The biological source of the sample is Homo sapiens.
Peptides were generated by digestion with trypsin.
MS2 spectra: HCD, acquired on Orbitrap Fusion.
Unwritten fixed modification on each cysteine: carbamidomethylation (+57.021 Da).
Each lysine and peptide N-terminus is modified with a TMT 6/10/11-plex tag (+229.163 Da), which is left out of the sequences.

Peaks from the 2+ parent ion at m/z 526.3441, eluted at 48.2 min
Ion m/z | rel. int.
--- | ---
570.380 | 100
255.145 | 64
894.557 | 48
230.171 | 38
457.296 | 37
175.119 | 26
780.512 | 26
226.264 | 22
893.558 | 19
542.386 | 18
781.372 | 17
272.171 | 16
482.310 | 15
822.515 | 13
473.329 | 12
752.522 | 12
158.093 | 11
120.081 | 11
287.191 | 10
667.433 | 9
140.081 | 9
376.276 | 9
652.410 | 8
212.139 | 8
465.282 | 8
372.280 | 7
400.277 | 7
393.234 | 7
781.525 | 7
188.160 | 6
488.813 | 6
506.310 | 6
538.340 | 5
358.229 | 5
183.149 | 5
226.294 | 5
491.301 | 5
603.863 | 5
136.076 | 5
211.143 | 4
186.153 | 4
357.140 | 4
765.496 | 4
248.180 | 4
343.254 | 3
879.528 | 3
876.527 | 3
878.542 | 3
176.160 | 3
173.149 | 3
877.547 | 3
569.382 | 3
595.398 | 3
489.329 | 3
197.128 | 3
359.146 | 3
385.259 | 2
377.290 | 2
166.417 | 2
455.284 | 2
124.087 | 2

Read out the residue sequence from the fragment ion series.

The uncharged mass of the precursor at m/z 526.3441 (2+) is 1050.674 Da.

The y ladder begins at 19.018 (water plus a proton) and is read from the C-terminus:
y1 175.119: +156.101 = R
y2 272.171: +97.052 = P
y3 385.259: +113.088 = L/I
y4 482.310: +97.051 = P
y6 652.410: +170.100 = possibly A + V, or G + L/I
y7 765.496: +113.086 = L/I
Spacing between the final y ion and MH+: 286.18 = G with the terminal +229.16

b ions: N-terminus first, starting mass one proton (1.007):
b1 287.191: +286.184 = G with the terminal +229.16
b2 400.277: +113.086 = L/I
b3 457.296: +57.019 = G
b4 570.380: +113.084 = L/I
b5 667.433: +97.053 = P
b6 780.512: +113.079 = L/I
Last b ion to MH+ minus water: 253.16 = possibly P + R

The spectrum is assigned to GLGLPLPR, calculated mass 1050.675 Da. The ladders do not distinguish L from I.

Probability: 0.99
Identified fragments:
ion	m/z
y(1)-NH3	158.093
y(1)	175.119
int LP-CO	183.149
int LP	211.143
cleaved tag	230.171
y(2)-NH3	255.145
y(2)	272.171
b(1)	287.191
a(2)	372.280
y(3)	385.259
b(2)	400.277
b(3)	457.296
y(4)-NH3	465.282
y(4)	482.310
a(4)	542.386
b(4)	570.380
y(6)	652.410
b(5)	667.433
a(6)	752.522
y(7)	765.496
b(6)	780.512